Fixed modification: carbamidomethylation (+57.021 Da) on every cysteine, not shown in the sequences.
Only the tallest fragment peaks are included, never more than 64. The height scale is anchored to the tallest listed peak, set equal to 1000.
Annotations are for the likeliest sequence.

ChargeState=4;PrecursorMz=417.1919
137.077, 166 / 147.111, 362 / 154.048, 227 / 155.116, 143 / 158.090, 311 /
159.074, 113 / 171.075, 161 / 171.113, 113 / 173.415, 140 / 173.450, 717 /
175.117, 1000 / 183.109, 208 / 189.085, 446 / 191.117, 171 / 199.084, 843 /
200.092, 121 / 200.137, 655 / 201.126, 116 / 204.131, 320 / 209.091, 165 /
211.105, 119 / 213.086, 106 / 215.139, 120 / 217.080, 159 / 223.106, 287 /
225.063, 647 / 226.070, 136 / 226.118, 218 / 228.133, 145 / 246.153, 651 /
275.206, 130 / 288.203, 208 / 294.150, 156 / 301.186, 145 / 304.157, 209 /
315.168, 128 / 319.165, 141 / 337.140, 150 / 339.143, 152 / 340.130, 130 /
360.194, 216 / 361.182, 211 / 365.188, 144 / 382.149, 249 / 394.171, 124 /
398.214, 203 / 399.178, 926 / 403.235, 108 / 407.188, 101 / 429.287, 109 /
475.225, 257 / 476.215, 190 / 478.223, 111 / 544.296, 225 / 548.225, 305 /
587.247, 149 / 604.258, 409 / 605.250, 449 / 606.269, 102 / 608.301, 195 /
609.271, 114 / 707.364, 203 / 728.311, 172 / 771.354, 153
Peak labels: 147.11 -> y1, 189.09 -> a2, 217.08 -> b2, 294.15 -> y2, 301.19 -> y3-CH4SO, 365.19 -> y3, 587.25 -> b10²⁺, 604.26 -> y10²⁺, 608.30 -> y5, 707.36 -> y6-CH4SO, 771.35 -> y6
Best hit: SENKGESYYDKAM[Oxidation]K
Confidence: 0.90
Close rivals: none
Mods: oxidation on M13; Formula: C70H108N18O27S; Monoisotopic mass: 1664.7352 Da; Precursor error: +2.0 ppm; Intensity explained: 16%; Species: Fusobacterium nucleatum; Observed mass: 1664.738 Da; Order not fixed by the main ion series: S1-E2, N3-K4, G5-Y8

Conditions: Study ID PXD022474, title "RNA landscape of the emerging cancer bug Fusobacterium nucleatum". Species: Fusobacterium nucleatum subsp. nucleatum ATCC 23726. Recorded for this sample: strain: ATCC 23726. Digestion was done with trypsin. The spectra come from Orbitrap Fusion, and fragmentation was by HCD.